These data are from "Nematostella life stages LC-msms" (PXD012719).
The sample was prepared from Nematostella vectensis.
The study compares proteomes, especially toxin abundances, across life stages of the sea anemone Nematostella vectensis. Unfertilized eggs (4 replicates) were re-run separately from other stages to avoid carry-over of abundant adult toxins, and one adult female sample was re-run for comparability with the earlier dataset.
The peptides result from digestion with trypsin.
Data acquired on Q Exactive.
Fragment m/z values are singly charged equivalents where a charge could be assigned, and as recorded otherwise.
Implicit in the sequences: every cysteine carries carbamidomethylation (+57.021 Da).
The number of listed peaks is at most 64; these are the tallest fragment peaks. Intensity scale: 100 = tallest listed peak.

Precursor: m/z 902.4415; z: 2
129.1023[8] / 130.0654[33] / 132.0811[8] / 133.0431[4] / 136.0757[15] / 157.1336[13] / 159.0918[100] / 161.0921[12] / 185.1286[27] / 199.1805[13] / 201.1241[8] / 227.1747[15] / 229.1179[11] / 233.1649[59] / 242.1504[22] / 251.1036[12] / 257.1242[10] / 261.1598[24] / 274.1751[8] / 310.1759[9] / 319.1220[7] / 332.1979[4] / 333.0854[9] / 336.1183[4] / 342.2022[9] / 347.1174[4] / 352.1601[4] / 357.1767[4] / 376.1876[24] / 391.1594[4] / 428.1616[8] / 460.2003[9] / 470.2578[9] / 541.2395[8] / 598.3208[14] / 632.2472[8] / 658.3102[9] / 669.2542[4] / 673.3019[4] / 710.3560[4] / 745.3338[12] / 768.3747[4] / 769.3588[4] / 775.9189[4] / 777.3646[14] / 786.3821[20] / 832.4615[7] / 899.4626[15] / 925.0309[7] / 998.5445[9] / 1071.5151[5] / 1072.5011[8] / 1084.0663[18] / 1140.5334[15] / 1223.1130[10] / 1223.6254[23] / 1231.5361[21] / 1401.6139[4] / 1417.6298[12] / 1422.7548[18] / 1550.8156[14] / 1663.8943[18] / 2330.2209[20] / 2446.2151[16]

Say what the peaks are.
133.04 is imm(C(cam)) | 159.09 is imm(W) | 161.09 is y2 | 201.12 is a2 | 229.12 is b2 | 274.18 is y3 | 333.09 is GDC internal | 342.20 is b3 | 357.18 is DIQ internal | 460.20 is CWL internal | 470.26 is b4 | 598.32 is b5 | 768.37 is b7-H2O | 769.36 is b7-NH3 | 786.38 is b7 | 899.46 is b8 | 1071.52 is b10 | 1231.54 is b11 | 1417.63 is b12

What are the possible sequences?
LDIQQGMLGDCWLLAA
Probability: 99%
Alternative assignments: none in contention

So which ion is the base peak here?
For m/z 159.0918, the assignment is imm(W): the immonium ion of tryptophan.